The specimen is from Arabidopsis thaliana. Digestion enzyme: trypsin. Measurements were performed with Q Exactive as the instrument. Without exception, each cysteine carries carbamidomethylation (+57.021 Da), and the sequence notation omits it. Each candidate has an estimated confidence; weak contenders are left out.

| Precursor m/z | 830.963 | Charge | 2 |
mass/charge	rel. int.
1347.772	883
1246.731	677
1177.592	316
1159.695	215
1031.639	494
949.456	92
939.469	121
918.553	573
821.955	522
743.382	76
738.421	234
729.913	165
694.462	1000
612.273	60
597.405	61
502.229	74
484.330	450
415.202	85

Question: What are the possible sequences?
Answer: NAQTSQLSHPLPVLR
Confidence in the match: 99%

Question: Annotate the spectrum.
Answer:
ion	m/z
y4	484.33
b5	502.23
y5	597.41
b6-H2O	612.27
y6	694.46
y13-NH3++	729.91
y13++	738.42
p-H2O++	821.96
y8	918.55
b9-H2O	949.46
y9	1031.64
y10	1159.70
b11	1177.59
y11	1246.73
y12	1347.77

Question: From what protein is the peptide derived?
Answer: Plastoglobule-localized metallopeptidase 48, chloroplastic (PGM48, Q9LSC4), residues 301 to 315 (shared; other genes: 1).

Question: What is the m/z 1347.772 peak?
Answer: The ion y12 accounts for m/z 1347.772: the last 12 residues (TSQLSHPLPVLR), charge 1+.

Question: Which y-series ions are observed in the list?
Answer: y4, y5, y6, y8, y9, y10, y11, y12 and y13.

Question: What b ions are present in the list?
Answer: b5 and b11.